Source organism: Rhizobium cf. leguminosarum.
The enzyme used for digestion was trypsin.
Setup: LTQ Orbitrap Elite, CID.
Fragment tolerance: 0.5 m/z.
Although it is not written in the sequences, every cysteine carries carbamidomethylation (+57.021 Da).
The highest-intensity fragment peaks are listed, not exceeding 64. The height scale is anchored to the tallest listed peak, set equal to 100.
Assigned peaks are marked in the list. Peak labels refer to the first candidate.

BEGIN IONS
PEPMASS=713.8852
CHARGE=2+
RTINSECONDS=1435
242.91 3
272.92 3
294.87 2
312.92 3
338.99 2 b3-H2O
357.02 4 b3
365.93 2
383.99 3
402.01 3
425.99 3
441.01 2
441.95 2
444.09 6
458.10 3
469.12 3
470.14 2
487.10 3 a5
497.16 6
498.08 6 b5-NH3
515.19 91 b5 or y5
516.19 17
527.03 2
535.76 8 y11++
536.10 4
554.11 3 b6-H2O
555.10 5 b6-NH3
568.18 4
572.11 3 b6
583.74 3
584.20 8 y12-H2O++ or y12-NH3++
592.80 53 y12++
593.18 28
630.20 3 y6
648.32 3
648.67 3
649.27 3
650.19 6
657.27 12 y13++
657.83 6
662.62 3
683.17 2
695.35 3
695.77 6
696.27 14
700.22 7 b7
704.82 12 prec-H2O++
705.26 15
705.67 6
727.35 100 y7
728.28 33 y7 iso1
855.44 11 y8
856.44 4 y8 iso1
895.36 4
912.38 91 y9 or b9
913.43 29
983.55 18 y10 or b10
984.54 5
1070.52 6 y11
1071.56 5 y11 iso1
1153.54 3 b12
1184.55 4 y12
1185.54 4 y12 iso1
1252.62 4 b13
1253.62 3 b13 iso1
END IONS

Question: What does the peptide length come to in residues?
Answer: 14 residues in total.

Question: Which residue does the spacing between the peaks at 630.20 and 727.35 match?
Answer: Measured gap 97.15 versus residue mass 97.05: a match to proline (P).

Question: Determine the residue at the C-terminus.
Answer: Residue: arginine (R).

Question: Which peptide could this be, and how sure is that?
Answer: {"IENSAGKPDAGLVR": "99%"}